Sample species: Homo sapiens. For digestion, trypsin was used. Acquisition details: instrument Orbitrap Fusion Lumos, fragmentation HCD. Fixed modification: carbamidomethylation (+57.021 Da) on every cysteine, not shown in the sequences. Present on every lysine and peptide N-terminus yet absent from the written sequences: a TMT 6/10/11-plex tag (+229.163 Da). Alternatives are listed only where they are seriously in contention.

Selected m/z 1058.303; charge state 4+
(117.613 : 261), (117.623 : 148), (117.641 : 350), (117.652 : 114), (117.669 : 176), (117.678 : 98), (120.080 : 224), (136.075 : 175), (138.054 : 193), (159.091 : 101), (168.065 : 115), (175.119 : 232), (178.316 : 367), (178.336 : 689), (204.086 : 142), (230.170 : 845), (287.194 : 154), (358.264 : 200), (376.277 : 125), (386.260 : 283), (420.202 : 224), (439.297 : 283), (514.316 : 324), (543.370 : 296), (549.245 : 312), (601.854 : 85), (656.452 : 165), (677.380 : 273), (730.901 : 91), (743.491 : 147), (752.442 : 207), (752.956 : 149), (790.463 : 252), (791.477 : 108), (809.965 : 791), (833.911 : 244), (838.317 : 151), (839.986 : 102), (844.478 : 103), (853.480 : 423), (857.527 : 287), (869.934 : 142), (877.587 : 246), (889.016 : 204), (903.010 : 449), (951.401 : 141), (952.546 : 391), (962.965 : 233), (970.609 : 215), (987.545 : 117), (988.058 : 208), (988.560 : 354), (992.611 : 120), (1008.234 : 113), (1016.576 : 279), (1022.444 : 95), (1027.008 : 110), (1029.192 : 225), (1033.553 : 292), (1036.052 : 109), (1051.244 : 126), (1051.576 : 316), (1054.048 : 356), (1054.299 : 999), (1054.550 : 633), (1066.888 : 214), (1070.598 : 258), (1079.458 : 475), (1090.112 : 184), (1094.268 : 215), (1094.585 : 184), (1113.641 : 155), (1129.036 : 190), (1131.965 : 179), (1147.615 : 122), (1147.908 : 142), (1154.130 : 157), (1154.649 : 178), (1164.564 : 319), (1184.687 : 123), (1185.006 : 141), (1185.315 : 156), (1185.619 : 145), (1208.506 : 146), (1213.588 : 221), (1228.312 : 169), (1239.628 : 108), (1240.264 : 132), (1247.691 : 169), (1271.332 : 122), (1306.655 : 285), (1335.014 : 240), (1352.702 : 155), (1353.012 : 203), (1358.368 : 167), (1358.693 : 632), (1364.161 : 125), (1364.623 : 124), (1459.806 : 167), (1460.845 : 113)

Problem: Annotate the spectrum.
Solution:
* 120.080 = immonium F
* 136.075 = immonium Y
* 159.091 = immonium W
* 175.119 = y(1)
* 230.170 = intact tag
* 287.194 = b(1)
* 358.264 = a(2)
* 386.260 = b(2)
* 420.202 = y(3)
* 514.316 = b(3)
* 549.245 = y(4)
* 677.380 = b(4)
* 752.442 = b(9)^2
* 790.463 = b(5)
* 809.965 = b(10)^2
* 833.911 = y(12)^2
* 838.317 = y(6)
* 844.478 = b(11)-H2O^2
* 853.480 = b(11)^2
* 903.010 = b(12)^2
* 951.401 = y(7)
* 952.546 = b(13)^2
* 988.058 = b(14)^2
* 988.560 = b(14)^2 13C
* 1008.234 = b(21)^3
* 1016.576 = b(15)^2
* 1022.444 = y(8)
* 1033.553 = b(7)
* 1051.244 = b(22)^3
* 1051.576 = b(22)^3 13C
* 1054.048 = prec-NH3^4
* 1054.299 = prec-NH3^4 13C
* 1054.550 = prec-NH3^4 13C2
* 1079.458 = y(9)
* 1090.112 = b(16)^2
* 1154.130 = b(17)^2
* 1208.506 = y(10)
* 1213.588 = y(19)^2
* 1239.628 = y(28)^3
* 1306.655 = y(21)^2
* 1352.702 = b(30)^3
* 1364.161 = y(22)^2

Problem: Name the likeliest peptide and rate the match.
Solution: GVQYLNEIKDSVVAGFQWATKEGALCEENMR [0.99]

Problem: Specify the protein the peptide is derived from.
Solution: Elongation factor 2 (EEF2, P13639), residues 668 to 698.

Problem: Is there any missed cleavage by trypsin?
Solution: Uncut after K9 and K21; total 2.

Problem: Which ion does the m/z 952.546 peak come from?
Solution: Assignment for m/z 952.546: b(13)^2, i.e. the first 13 residues (GVQYLNEIKDSVV), charge 2+.